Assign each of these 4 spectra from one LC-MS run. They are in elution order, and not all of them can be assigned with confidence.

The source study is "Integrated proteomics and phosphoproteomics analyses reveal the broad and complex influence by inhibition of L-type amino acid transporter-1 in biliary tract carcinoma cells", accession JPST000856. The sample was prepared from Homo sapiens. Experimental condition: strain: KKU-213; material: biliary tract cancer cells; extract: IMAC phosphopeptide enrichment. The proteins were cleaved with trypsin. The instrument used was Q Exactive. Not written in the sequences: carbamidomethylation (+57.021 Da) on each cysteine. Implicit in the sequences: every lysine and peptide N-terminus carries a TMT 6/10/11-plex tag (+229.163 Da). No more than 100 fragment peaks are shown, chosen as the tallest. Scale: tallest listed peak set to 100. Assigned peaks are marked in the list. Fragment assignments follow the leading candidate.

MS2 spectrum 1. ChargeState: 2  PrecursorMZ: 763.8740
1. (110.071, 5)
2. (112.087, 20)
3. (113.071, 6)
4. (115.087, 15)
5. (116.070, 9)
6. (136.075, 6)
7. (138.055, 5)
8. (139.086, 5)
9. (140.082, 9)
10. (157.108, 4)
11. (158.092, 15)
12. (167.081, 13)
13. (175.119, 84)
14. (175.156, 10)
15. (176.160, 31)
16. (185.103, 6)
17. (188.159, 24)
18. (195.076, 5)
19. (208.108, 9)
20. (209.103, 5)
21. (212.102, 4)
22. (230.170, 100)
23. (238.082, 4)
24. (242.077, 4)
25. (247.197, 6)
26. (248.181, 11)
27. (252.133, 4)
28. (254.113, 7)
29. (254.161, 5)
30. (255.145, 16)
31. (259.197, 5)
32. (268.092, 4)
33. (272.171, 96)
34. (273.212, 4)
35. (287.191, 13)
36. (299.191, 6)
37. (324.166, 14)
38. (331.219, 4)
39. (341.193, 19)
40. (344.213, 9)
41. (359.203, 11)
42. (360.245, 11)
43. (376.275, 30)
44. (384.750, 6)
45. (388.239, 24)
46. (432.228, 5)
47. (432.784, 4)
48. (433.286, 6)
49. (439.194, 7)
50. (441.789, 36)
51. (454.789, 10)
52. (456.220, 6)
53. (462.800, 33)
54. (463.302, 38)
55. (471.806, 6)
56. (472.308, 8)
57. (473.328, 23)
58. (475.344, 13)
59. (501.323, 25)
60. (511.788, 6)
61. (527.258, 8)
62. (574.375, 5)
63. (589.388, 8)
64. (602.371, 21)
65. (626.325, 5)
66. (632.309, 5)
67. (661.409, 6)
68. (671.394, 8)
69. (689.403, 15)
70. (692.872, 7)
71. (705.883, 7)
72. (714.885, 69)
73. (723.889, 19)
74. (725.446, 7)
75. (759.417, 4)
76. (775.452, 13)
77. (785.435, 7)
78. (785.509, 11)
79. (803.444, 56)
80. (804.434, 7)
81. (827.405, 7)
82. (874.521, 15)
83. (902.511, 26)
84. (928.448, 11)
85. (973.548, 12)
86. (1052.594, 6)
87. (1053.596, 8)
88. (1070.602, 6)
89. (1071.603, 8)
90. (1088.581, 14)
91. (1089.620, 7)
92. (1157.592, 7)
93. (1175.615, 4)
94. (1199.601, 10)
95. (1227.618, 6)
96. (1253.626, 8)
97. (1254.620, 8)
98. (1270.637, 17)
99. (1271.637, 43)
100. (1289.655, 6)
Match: unknown

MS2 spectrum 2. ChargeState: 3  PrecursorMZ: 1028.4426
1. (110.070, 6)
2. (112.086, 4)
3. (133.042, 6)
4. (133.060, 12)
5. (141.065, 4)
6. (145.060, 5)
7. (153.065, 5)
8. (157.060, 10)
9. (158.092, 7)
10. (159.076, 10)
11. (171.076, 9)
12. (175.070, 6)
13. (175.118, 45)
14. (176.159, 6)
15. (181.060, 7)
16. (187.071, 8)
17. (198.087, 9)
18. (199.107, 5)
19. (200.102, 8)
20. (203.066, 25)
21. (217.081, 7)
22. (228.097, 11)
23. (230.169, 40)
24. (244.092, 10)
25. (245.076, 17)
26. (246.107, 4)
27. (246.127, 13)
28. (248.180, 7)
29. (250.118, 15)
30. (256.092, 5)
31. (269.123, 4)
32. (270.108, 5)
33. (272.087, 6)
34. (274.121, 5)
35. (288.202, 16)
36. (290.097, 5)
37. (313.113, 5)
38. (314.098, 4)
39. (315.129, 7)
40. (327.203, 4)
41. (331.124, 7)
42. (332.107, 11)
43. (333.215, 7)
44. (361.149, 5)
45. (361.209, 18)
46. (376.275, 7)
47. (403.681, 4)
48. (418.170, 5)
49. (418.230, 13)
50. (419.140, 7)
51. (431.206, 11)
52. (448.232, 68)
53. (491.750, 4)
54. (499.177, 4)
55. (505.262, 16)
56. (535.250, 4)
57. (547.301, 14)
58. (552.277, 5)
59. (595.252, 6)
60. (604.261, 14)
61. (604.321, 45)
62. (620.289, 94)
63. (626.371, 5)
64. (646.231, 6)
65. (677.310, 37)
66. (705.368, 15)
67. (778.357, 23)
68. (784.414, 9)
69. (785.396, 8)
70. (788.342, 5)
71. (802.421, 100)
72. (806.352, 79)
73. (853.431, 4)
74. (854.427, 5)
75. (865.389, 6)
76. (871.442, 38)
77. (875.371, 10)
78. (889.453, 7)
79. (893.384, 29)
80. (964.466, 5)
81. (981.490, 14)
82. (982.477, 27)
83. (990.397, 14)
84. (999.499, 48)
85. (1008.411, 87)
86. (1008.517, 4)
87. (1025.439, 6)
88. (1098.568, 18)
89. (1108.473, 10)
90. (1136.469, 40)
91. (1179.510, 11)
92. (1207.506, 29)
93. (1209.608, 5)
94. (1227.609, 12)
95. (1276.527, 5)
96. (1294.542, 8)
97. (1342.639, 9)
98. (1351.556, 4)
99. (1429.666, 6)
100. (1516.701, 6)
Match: no confident match

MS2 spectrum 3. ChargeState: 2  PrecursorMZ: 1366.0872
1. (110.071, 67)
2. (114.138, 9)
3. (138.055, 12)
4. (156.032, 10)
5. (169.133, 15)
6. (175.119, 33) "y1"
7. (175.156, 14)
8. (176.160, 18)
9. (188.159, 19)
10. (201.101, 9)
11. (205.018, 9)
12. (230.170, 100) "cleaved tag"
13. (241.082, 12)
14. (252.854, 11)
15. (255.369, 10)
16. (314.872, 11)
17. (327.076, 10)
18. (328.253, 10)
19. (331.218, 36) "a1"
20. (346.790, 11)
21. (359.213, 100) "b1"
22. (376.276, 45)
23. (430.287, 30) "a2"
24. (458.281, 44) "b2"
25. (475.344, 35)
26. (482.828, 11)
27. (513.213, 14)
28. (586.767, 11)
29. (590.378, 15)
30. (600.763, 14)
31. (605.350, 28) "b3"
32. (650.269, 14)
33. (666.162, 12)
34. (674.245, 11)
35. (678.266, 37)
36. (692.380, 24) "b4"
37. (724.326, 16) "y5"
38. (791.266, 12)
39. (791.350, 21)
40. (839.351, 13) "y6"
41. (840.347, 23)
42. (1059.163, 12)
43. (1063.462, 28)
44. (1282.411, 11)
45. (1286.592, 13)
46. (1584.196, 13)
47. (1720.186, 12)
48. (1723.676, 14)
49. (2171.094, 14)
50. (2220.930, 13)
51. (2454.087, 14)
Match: EVFSS[Phospho]CSSEVVLSGDDEEYQR, 0.40; or EVFSSCS[Phospho]SEVVLSGDDEEYQR, 0.25; or EVFSSCSS[Phospho]EVVLSGDDEEYQR, 0.15

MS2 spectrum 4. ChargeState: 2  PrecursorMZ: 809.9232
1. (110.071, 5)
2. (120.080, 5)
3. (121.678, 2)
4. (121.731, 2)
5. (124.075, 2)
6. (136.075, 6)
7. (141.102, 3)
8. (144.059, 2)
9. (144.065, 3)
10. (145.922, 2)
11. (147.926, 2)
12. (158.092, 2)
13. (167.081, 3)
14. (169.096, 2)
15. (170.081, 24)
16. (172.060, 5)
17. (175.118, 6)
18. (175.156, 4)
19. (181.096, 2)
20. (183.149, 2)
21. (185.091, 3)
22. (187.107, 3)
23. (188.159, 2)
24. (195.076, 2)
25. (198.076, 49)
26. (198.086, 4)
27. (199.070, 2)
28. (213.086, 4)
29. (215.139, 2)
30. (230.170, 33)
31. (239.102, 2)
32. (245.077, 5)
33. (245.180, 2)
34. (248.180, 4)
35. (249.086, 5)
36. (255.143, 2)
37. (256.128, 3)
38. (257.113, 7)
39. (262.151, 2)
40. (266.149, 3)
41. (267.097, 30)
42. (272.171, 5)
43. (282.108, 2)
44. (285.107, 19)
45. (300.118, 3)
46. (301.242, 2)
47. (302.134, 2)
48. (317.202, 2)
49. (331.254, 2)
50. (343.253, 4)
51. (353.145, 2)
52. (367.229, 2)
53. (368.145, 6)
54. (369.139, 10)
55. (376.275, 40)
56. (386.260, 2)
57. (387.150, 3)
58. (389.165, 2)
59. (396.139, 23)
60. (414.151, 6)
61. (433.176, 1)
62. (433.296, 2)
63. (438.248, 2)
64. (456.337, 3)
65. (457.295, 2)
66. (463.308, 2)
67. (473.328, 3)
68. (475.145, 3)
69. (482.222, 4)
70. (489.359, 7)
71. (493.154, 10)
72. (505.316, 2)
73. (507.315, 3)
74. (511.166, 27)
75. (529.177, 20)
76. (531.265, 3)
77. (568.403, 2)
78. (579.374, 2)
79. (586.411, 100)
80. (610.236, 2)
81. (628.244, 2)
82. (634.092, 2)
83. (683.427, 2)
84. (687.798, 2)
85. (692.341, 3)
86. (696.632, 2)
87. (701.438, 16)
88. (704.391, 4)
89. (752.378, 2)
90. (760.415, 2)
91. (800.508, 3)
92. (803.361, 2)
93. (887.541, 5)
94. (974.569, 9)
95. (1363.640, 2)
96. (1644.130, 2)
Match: none found